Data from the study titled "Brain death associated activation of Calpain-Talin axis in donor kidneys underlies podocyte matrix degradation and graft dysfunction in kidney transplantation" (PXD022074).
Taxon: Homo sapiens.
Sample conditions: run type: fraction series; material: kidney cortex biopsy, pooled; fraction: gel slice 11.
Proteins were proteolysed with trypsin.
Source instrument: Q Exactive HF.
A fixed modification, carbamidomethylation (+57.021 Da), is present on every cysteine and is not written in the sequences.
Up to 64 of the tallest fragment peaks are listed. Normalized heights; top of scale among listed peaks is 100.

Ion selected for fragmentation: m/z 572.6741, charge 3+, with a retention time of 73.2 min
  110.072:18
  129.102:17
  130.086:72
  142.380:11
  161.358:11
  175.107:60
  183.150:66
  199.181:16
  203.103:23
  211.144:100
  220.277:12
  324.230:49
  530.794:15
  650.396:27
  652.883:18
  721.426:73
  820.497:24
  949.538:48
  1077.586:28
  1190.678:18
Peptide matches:
  TTPLILQEVASFLKR | 99%
Modified residues: none | Formula: C79H134N20O22 | Share of listed intensity explained: 59% | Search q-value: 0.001 | Measured neutral mass: 1715.000 Da | Order taken from the database: P3-I5, S11-R15
Peak annotations:
a2	175.107
b2	203.103
internal-PL	211.144
y9-NH3(2+)	530.794
y5	650.396
y6	721.426
y7	820.497
y8	949.538
y9	1077.586
y10	1190.678